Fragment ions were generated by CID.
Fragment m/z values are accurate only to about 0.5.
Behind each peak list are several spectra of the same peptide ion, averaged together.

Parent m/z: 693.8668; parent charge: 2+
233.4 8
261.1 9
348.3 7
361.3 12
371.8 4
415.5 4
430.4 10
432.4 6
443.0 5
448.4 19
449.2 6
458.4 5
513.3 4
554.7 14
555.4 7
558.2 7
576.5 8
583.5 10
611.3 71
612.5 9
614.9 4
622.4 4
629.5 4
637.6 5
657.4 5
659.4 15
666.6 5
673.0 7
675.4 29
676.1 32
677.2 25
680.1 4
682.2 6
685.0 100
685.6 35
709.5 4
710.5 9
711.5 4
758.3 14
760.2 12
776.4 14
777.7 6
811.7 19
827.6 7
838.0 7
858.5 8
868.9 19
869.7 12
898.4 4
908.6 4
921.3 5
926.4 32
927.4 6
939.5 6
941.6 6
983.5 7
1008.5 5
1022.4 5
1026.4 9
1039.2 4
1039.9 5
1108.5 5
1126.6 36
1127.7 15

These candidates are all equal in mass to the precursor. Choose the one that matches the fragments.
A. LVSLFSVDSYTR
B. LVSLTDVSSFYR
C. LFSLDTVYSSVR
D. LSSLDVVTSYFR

Choose C, LFSLDTVYSSVR. Matched b and y ions: 2 for A, 4 for B, 16 for C and 3 for D.

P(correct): 99%
Matched peaks: 233.4 = a2; 261.1 = b2; 348.3 = b3; 361.3 = y3; 448.4 = y4; 449.2 = y4 isotope; 558.2 = b5-H2O; 611.3 = y5; 659.4 = b6-H2O; 685.0 = p-H2O 2+; 710.5 = y6; 711.5 = y6 isotope; 758.3 = b7-H2O; 776.4 = b7; 926.4 = y8; 927.4 = y8 isotope; 939.5 = b8; 1008.5 = b9-H2O; 1026.4 = b9; 1108.5 = y10-H2O; 1126.6 = y10; 1127.7 = y10 isotope